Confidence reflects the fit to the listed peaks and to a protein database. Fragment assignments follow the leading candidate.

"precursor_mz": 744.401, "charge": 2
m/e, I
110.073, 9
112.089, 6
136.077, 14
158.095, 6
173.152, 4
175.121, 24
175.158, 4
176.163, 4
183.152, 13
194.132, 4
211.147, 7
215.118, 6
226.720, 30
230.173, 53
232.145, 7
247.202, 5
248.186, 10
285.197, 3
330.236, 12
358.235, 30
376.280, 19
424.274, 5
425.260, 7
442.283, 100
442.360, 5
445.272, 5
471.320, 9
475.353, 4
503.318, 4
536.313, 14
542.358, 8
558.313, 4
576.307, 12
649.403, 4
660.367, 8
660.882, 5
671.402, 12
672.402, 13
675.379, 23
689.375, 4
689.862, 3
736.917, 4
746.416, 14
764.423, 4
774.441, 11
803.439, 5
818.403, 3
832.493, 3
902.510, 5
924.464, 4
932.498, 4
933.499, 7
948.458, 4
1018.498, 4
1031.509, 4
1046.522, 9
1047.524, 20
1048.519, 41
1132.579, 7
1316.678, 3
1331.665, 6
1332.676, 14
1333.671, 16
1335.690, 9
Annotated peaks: 175.121 = y1, 232.145 = y2, 442.283 = y4, 358.235 = b1, 471.320 = b2, 542.358 = b3, 671.402 = b4, 1046.522 = b7, 158.095 = y1-NH3, 215.118 = y2-NH3, 424.274 = y4-H2O, 425.260 = y4-NH3, 330.236 = a1, 112.089 = imm R-NH3, 230.173 = tag ion
Peptide: [TMT6plex]-QLAEMEDPIGR 99%
Chemical formula: C60[13C]4H107N16[15N]O21S; Monoisotopic mass: 1486.7653 Da; Matched intensity: 41%; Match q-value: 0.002; Order not fixed by the main ion series: M5-D7, P8-I9
Probable second peptide in the scan: [TMT6plex]-NTMVVQGSTYC[Carbamidomethyl]DIC[Carbamidomethyl]K[TMT6plex] (3+, m/z 745.39): 376.280 = y1, 445.272 = b2, 536.313 = y2, 576.307 = b3, 649.403 = y3, 675.379 = b4, 764.423 = y4, 774.441 = b5, 902.510 = b6, 924.464 = y5

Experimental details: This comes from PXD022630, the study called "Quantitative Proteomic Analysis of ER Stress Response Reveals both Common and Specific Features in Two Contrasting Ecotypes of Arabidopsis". Sample organism: Arabidopsis thaliana. Conditions of this sample: material: whole seedlings. Digested with trypsin. Instrument: Q Exactive (fragmentation by HCD).